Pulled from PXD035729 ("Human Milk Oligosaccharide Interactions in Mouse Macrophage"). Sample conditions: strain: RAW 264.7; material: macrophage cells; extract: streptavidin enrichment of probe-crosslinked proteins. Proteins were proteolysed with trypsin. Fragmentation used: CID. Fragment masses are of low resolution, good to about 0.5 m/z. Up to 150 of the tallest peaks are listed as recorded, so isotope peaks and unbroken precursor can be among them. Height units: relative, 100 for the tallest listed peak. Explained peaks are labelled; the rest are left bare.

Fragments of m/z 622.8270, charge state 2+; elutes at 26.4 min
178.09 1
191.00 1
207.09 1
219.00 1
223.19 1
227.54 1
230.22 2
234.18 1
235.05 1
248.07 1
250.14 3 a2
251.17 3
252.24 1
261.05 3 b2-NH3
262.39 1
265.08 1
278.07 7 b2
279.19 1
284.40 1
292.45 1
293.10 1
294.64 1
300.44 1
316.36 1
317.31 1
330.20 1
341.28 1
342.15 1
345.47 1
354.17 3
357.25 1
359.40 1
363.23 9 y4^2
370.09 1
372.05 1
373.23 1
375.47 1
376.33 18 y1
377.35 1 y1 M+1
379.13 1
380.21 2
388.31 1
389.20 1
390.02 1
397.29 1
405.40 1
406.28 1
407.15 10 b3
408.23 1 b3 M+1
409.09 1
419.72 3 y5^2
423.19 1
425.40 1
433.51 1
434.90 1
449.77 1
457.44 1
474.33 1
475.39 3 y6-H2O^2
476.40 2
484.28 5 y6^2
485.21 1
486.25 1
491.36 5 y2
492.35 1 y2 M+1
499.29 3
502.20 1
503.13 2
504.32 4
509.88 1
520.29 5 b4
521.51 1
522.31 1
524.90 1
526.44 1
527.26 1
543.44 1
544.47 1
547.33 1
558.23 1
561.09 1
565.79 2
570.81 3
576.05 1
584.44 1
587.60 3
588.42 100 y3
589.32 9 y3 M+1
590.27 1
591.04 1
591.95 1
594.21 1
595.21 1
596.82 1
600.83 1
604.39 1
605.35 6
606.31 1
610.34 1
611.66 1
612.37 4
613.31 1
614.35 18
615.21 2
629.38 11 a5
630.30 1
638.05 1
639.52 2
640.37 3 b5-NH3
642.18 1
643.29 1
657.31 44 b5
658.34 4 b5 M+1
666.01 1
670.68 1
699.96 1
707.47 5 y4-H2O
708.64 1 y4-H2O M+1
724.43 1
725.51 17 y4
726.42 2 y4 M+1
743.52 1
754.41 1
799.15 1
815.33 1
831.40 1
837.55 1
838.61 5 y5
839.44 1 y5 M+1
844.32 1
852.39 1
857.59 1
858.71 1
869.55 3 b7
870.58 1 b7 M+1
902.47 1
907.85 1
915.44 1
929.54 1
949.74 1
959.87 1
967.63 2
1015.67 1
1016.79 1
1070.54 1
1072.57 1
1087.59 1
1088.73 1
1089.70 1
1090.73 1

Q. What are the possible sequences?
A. NYELHPDK(tmt)
Certainty: very high